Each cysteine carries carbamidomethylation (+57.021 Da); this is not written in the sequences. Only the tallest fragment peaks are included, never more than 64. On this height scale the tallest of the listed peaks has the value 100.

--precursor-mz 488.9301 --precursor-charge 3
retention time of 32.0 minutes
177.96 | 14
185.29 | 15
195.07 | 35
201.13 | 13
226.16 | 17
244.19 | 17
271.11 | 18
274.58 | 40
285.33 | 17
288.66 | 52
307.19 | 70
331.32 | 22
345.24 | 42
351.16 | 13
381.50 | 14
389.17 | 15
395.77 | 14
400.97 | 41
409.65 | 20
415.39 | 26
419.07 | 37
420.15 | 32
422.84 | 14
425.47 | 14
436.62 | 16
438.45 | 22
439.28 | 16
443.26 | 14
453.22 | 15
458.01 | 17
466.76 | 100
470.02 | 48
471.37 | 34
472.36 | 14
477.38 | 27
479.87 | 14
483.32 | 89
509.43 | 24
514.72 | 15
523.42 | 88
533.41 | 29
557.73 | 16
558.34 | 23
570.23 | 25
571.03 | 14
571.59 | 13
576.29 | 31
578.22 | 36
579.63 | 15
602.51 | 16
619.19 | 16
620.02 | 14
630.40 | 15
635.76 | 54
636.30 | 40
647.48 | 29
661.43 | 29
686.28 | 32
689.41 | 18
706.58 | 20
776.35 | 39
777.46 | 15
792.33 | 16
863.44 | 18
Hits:
1. GHRPQLENLLCK - 0.99
Chemical formula: C62H105N21O18S | Monoisotopic mass: 1463.7667 Da | Error: +1.2 ppm | Intensity explained: 42% | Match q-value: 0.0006 | Protein match: E3 ubiquitin-protein ligase UBR4 (Ubr4, A2AN08) | Protein positions: 3752-3763 | Stretches of unproven order: C11-K12
Fragment assignments:
177.96 | 14 [none]
185.29 | 15 [none]
195.07 | 35 [b2]
201.13 | 13 [none]
226.16 | 17 [none]
244.19 | 17 [none]
271.11 | 18 [none]
274.58 | 40 [none]
285.33 | 17 [none]
288.66 | 52 [b5^2+]
307.19 | 70 [y2]
331.32 | 22 [none]
345.24 | 42 [b6^2+]
351.16 | 13 [b3]
381.50 | 14 [none]
389.17 | 15 [none]
395.77 | 14 [none]
400.97 | 41 [none]
409.65 | 20 [b7^2+]
415.39 | 26 [none]
419.07 | 37 [none]
420.15 | 32 [none]
422.84 | 14 [none]
425.47 | 14 [none]
436.62 | 16 [none]
438.45 | 22 [none]
439.28 | 16 [none]
443.26 | 14 [none]
453.22 | 15 [none]
458.01 | 17 [none]
466.76 | 100 [b8^2+]
470.02 | 48 [y11^3+]
471.37 | 34 [none]
472.36 | 14 [none]
477.38 | 27 [none]
479.87 | 14 [none]
483.32 | 89 [none]
509.43 | 24 [y8^2+]
514.72 | 15 [none]
523.42 | 88 [b9^2+]
533.41 | 29 [y4]
557.73 | 16 [y9^2+]
558.34 | 23 [none]
570.23 | 25 [none]
571.03 | 14 [none]
571.59 | 13 [none]
576.29 | 31 [b5]
578.22 | 36 [none]
579.63 | 15 [none]
602.51 | 16 [none]
619.19 | 16 [none]
620.02 | 14 [none]
630.40 | 15 [none]
635.76 | 54 [y10^2+]
636.30 | 40 [none]
647.48 | 29 [y5]
661.43 | 29 [none]
686.28 | 32 [none]
689.41 | 18 [b6]
706.58 | 20 [none]
776.35 | 39 [y6]
777.46 | 15 [y6 isotope]
792.33 | 16 [none]
863.44 | 18 [none]

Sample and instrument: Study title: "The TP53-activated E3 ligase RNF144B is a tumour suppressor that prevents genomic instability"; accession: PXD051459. In terms of species, the sample is from Mus musculus. Conditions of this sample: material: oncogene-expressing (E1A, HRas G12V) mouse embryonic fibroblasts; genotype: control shRNA (Renilla); medium: DMEM with 10% FBS. Peptides were produced with trypsin as the protease. Setup: Orbitrap Eclipse, HCD. Expect fragment mass errors of up to 0.5 m/z.